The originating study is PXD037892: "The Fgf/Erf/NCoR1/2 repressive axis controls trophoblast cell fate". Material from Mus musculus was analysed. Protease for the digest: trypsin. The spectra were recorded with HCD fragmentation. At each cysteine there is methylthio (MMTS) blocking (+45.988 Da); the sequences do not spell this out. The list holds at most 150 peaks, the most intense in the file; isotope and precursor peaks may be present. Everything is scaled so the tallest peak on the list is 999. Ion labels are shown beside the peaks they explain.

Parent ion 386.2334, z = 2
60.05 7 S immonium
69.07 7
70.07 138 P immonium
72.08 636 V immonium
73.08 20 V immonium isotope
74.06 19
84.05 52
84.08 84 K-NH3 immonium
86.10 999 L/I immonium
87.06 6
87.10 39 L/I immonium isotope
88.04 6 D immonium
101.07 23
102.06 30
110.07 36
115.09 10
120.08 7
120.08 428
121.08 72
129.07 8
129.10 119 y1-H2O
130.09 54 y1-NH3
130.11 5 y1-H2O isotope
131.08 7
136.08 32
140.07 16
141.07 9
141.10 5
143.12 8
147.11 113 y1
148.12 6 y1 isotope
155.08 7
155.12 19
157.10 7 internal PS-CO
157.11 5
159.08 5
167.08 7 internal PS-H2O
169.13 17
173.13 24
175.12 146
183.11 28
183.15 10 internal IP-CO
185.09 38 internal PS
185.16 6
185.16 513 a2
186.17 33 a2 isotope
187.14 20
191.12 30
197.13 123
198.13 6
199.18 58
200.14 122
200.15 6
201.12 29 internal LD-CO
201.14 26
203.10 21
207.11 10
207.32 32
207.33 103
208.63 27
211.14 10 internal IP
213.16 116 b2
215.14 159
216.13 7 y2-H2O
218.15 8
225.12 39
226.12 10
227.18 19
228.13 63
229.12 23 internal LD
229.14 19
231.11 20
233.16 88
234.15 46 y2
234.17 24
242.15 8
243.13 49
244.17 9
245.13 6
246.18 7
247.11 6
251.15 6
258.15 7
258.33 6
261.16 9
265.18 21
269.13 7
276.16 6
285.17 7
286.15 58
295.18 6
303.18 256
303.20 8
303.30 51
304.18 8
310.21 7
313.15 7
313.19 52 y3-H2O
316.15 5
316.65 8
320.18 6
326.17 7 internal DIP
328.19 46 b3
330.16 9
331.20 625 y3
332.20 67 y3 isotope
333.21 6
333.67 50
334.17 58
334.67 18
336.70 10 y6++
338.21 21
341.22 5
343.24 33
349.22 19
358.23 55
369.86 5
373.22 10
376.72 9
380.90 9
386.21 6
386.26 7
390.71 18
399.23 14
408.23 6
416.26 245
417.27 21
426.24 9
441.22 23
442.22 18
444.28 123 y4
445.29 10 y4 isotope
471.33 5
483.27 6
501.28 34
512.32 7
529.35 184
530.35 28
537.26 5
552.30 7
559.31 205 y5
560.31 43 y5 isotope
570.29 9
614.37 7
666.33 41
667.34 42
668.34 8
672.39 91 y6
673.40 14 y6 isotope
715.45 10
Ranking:
1) VLDIPSK	0.98
Modifications: none
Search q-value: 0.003
Protein match: Lysine-specific demethylase 5A (Kdm5a, Q3UXZ9)
Protein positions: 1588-1594
Protein's organism: Mus musculus
Neutral mass: 770.452 Da
Residues the ladder does not order: none